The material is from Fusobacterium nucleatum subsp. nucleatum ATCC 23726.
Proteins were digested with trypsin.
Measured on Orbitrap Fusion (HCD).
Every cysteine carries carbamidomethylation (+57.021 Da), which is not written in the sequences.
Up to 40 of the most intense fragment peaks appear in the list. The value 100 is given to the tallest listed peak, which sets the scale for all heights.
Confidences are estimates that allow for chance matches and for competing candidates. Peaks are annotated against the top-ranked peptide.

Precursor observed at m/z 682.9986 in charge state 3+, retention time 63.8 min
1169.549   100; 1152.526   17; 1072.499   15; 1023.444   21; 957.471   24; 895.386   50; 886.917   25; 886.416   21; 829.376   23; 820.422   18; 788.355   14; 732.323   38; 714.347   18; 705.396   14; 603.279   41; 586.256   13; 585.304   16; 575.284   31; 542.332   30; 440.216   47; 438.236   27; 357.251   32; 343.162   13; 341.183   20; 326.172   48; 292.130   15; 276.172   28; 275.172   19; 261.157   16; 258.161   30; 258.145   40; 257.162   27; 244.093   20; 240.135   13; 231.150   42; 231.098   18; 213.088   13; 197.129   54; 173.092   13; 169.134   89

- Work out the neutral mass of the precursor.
  Applying (m/z − 1.00728) × 3 yields 2045.974 Da.

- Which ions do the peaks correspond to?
  y2 (275.172) | y3 (438.236) | y4 (585.304) | y5 (714.347) | y6 (829.376) | y7 (957.471) | y8 (1072.499) | y9 (1169.549) | y12^2+ (788.355) | y14^2+ (886.416) | b2 (276.172) | b14^2+ (886.917) | y2-H2O (257.162) | y2-NH3 (258.145) | y9-NH3 (1152.526) | b2-H2O (258.161) | int. PVE (326.172) | int. PDK (341.183) | int. VEN (343.162) | int. PVEN (440.216) | int. PVENY (603.279) | int. PDKDEF (732.323)

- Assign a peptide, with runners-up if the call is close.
  KFPVENYPDKDEFYQK (very strong, 99%)